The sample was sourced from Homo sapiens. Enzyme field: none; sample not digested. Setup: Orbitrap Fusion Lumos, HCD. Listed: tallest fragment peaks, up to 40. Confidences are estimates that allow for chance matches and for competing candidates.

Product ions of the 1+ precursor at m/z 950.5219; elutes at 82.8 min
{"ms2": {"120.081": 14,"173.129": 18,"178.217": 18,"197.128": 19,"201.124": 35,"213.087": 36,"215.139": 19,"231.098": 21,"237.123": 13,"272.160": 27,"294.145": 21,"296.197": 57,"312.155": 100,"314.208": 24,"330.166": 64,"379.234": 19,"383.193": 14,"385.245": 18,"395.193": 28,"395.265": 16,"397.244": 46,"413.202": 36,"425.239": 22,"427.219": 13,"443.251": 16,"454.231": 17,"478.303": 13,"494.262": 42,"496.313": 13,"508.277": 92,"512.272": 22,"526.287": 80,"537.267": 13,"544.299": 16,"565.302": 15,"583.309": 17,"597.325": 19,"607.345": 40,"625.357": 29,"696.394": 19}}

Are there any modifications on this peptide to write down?
The answer is no.

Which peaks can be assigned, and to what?
y2 at 237.12, y5 at 508.28, b2 at 231.10, b3 at 330.17, b4 at 443.25, b5 at 544.30, b4-H2O at 425.24, b5-H2O at 526.29, b6-H2O at 625.36, b7-H2O at 696.39, internal-TVA at 272.16, internal-TVL-H2O at 296.20, internal-TVL at 314.21, internal-LTVA at 385.25, imm F at 120.08

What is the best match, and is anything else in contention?
ETVLTVAAF 0.99

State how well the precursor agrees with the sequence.
Calculation gives m/z 950.5193, hence an error of +2.7 ppm.